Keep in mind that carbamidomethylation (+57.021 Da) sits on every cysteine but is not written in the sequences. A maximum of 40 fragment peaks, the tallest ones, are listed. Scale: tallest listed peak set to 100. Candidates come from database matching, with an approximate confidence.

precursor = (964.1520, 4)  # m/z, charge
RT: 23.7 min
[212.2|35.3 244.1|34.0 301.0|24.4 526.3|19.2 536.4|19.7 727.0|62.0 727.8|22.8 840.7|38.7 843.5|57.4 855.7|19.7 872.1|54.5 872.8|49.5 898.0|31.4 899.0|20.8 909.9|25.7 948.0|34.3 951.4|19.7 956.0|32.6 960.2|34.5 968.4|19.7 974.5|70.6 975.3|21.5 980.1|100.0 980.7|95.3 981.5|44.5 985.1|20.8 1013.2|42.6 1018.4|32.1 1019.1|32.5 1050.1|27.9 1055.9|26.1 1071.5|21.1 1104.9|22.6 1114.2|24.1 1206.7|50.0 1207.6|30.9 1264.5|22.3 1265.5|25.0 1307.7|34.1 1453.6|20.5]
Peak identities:
y9 1071.5
y9²⁺ 536.4
y13 1453.6
y17²⁺ 985.1
y19²⁺ 1114.2
y21²⁺ 1206.7
y22²⁺ 1264.5
y22³⁺ 843.5
y26³⁺ 980.7
y27³⁺ 1019.1
b2 244.1
b3 301.0
y29³⁺ or y19-H2O²⁺ 1104.9
Likeliest peptide: DQGNQEQDPNISN(+0.98)GEEEEEKEPGEVGTHNDNQ(+0.98)ER
P(correct): 0.25
Competing matches: DQGNQEQDPNISN(+0.98)GEEEEEKEPGEVGTHNDN(+0.98)QER (prob. 0.20); DQGNQEQDPNISN(+0.98)GEEEEEKEPGEVGTHN(+0.98)DNQER (prob. 0.20)
Precursor neutral mass: 3852.579 Da

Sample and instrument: The biological material was derived from Homo sapiens. Conditions of this sample: material: cerebrospinal fluid; clinical group: non-pregnant. Protein digestion was performed with trypsin. Setup: Orbitrap Fusion Lumos, HCD. Fragments were measured at unit resolution, so match them within 0.5 m/z.